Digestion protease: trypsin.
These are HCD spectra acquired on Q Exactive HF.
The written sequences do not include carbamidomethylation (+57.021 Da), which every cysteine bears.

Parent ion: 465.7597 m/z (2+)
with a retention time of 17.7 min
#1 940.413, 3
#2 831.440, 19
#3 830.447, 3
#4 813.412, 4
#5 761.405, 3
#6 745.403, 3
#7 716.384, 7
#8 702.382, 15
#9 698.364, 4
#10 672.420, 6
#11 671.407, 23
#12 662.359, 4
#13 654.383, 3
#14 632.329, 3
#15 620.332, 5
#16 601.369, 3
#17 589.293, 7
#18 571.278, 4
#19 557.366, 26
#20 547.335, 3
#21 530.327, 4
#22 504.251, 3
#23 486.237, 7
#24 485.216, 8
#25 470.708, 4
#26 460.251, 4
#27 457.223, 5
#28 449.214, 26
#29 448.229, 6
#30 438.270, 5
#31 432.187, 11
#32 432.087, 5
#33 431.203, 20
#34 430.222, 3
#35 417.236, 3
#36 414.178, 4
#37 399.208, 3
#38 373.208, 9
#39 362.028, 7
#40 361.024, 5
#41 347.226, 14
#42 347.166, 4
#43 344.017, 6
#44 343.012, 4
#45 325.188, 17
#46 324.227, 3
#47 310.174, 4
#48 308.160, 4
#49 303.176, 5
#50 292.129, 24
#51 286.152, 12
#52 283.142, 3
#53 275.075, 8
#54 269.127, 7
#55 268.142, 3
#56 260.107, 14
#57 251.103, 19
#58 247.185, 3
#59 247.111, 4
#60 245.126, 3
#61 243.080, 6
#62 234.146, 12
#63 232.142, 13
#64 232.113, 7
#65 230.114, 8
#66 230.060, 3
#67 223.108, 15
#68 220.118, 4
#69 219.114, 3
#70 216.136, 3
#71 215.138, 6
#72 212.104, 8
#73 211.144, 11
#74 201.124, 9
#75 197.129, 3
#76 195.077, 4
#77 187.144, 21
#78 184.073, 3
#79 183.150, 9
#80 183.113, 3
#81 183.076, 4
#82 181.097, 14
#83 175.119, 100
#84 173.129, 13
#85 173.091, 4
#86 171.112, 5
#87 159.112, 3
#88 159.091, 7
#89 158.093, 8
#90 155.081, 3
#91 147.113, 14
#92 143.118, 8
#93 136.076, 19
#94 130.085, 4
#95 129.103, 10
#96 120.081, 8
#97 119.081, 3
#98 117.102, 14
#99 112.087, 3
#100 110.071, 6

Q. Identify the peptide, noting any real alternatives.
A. VCNPIISK (99%)

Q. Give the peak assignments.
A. y1-H2O at 129.103, y1-NH3 at 130.085, y1 at 147.113, y2-H2O at 216.136, a2 at 232.113, y2 at 234.146, b2 at 260.107, y3 at 347.226, y5 at 557.366, y6-NH3 at 654.383, y6 at 671.407, y7 at 831.440

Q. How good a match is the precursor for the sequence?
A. The computed m/z is 465.7575; the error is therefore +4.7 ppm.

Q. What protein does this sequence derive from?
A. Heat shock-related 70 kDa protein 2 (HSPA2, P34933), residues 605 to 612.